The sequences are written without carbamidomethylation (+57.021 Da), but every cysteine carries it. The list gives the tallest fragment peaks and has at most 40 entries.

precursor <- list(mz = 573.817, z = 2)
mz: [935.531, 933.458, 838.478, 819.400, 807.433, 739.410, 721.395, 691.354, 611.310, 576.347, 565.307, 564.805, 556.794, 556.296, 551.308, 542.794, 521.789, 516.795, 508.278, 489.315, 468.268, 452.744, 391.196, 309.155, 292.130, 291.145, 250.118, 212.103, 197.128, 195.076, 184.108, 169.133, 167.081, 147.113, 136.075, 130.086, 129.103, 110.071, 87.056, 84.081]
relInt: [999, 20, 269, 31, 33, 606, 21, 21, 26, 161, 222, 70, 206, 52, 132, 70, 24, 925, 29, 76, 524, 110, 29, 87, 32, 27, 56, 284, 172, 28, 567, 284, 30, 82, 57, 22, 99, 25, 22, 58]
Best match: NPPVYSSRVK
Probability correct: 99%
PTMs: none
Theoretical neutral mass: 1145.6193 Da
Backbone bonds with an ion: 7 of 9
Protein: MAX gene-associated protein (MGA, Q8IWI9)
Protein's organism: Homo sapiens
Stretches of unproven order: S7-V9
Marked peaks:
imm(K-NH3): 84.08
a1: 87.06
y1-H2O: 129.10
y1-NH3: 130.09
imm(Y): 136.08
y1: 147.11
internal PV-CO: 169.13
a2: 184.11
b2-NH3: 195.08
internal PV: 197.13
b2: 212.10
b3-H2O: 291.15
b3-NH3: 292.13
b3: 309.16
b4-NH3: 391.20
y8++: 468.27
y4: 489.32
y9-NH3++: 508.28
y9++: 516.80
precursor-NH3++: 565.31
y5: 576.35
y6-H2O: 721.40
y6: 739.41
y7: 838.48
y8: 935.53

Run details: Source species: Homo sapiens. Experimental condition: strain: U2OS; treatment: untreated; time: 0 h; extract: His10-SUMO-2 conjugate purification (denaturing). Digest: trypsin. Fragmentation was carried out by HCD.